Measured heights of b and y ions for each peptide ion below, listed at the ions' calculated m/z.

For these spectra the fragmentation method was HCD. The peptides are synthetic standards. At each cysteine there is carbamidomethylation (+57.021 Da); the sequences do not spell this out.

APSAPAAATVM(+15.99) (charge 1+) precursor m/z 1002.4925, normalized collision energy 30
[166.053,21%] (y_1)
[169.097,16%] (b_2)
[256.129,24%] (b_3)
[265.122,18%] (y_2)
[327.166,35%] (b_4)
[424.219,22%] (b_5)
[437.206,12%] (y_4)
[495.256,42%] (b_6)
[566.293,65%] (b_7)
[637.330,41%] (b_8)
[676.333,100%] (y_7)
[738.378,16%] (b_9)
[747.371,14%] (y_8)
[837.446,16%] (b_10)

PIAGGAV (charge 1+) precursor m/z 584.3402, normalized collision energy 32
[118.086,4%] (y_1)
[211.144,100%] (b_2)
[246.145,20%] (y_3)
[282.181,99%] (b_3)
[303.166,13%] (y_4)
[339.203,39%] (b_4)
[374.203,25%] (y_5)
[467.261,50%] (b_6)
[487.287,15%] (y_6)

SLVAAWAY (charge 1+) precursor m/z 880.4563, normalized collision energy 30
[201.123,45%] (b_2)
[253.118,13%] (y_2)
[300.192,100%] (b_3)
[371.229,91%] (b_4)
[439.198,12%] (y_3)
[442.266,94%] (b_5)
[628.345,38%] (b_6)
[699.382,39%] (b_7)

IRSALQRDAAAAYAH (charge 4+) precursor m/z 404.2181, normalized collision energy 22
[156.077,21%] (y_1)
[195.592,2%] (y_3^2)
[227.114,12%] (y_2)
[231.111,7%] (y_4^2)
[266.629,5%] (y_5^2)
[314.182,5%] (b_8^3)
[337.861,4%] (b_9^3)
[390.177,28%] (y_3)
[428.262,5%] (b_4)
[461.214,29%] (y_4)
[470.770,16%] (b_8^2)
[473.230,1%] (y_9^2)
[506.288,55%] (b_9^2)
[532.251,16%] (y_5)
[537.260,6%] (y_10^2)
[541.807,100%] (b_10^2)
[577.325,59%] (b_11^2)
[612.844,7%] (b_12^2)

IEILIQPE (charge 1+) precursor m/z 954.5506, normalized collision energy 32
[148.060,9%] (y_1)
[243.134,53%] (b_2)
[245.113,28%] (y_2)
[356.218,100%] (b_3)
[373.172,3%] (y_3)
[469.302,60%] (b_4)
[582.386,9%] (b_5)
[710.445,4%] (b_6)

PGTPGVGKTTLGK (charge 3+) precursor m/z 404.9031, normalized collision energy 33
[147.113,18%] (y_1)
[155.081,57%] (b_2)
[204.134,39%] (y_2)
[256.129,32%] (b_3)
[317.218,16%] (y_3)
[324.208,2%] (y_6^2)
[352.719,9%] (y_7^2)
[402.253,3%] (y_8^2)
[410.203,19%] (b_5)
[418.266,15%] (y_4)
[430.764,10%] (y_9^2)
[479.290,100%] (y_10^2)
[509.272,5%] (b_6)
[519.314,35%] (y_5)
[529.814,2%] (y_11^2)
[558.325,9%] (y_12^2)
[566.293,2%] (b_7)
[647.409,6%] (y_6)
[704.430,41%] (y_7)
[803.499,9%] (y_8)
[860.520,25%] (y_9)
[957.573,13%] (y_10)

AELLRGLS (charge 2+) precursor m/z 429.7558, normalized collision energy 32
[106.050,8%] (y_1)
[201.087,36%] (b_2)
[314.171,3%] (b_3)
[329.716,2%] (y_6^2)
[432.257,12%] (y_4)
[545.341,41%] (y_5)
[583.356,3%] (b_5)
[640.378,8%] (b_6)
[658.425,100%] (y_6)
[753.462,4%] (b_7)
[787.467,12%] (y_7)

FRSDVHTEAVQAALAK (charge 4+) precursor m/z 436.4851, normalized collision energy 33
[147.113,37%] (y_1)
[218.150,49%] (y_2)
[331.234,31%] (y_3)
[371.685,17%] (b_6^2)
[391.209,1%] (b_3)
[402.271,34%] (y_4)
[422.209,19%] (b_7^2)
[424.211,3%] (b_11^3)
[473.308,62%] (y_5)
[486.730,63%] (b_8^2)
[506.236,22%] (b_4)
[522.249,100%] (b_9^2)
[571.783,15%] (b_10^2)
[601.367,6%] (y_6)
[605.304,18%] (b_5)
[635.812,4%] (b_11^2)
[742.363,10%] (b_6)
[1043.490,2%] (b_9)

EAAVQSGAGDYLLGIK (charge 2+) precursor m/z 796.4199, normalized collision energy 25
[147.113,7%] (y_1)
[201.087,9%] (b_2)
[260.197,2%] (y_2)
[272.124,47%] (b_3)
[317.218,17%] (y_3)
[371.193,27%] (b_4)
[430.302,8%] (y_4)
[499.251,13%] (b_5)
[543.386,4%] (y_5)
[586.283,8%] (b_6)
[611.327,16%] (y_12^2)
[643.305,2%] (b_7)
[660.862,13%] (y_13^2)
[696.380,4%] (y_14^2)
[706.450,7%] (y_6)
[714.342,5%] (b_8)
[821.477,4%] (y_7)
[878.498,33%] (y_8)
[949.535,15%] (y_9)
[1006.557,51%] (y_10)
[1049.453,1%] (b_11)
[1093.589,100%] (y_11)
[1162.537,2%] (b_12)
[1221.647,67%] (y_12)
[1275.622,2%] (b_13)
[1320.716,12%] (y_13)
[1332.643,1%] (b_14)
[1391.753,3%] (y_14)
[1445.727,1%] (b_15)

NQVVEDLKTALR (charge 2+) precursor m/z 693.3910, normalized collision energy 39
[175.119,4%] (y_1)
[243.109,100%] (b_2)
[342.177,30%] (b_3)
[359.240,3%] (y_3)
[460.288,19%] (y_4)
[572.340,4%] (y_10^2)
[588.383,12%] (y_5)
[701.467,39%] (y_6)
[816.494,22%] (y_7)
[945.536,37%] (y_8)
[1044.605,61%] (y_9)
[1143.673,28%] (y_10)

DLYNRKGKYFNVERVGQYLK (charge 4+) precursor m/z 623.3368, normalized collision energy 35
[147.113,100%] (y_1)
[229.118,50%] (b_2)
[260.197,26%] (y_2)
[423.260,6%] (y_3)
[488.272,18%] (b_8^2)
[546.314,3%] (y_9^2)
[569.804,9%] (b_9^2)
[603.336,12%] (y_10^2)
[608.340,9%] (y_5)
[643.338,6%] (b_10^2)
[647.343,9%] (b_16^3)
[676.870,12%] (y_11^2)
[690.029,41%] (b_17^3)
[700.388,24%] (y_17^3)
[707.409,9%] (y_6)
[744.383,18%] (b_18^3)
[749.894,6%] (b_12^2)
[754.743,50%] (y_18^3)
[758.401,18%] (y_12^2)
[782.078,6%] (b_19^3)
[790.421,9%] (b_6)
[792.438,6%] (y_19^3)
[847.442,6%] (b_7)
[970.510,6%] (b_16^2)
[1034.540,12%] (b_17^2)
[1116.071,6%] (b_18^2)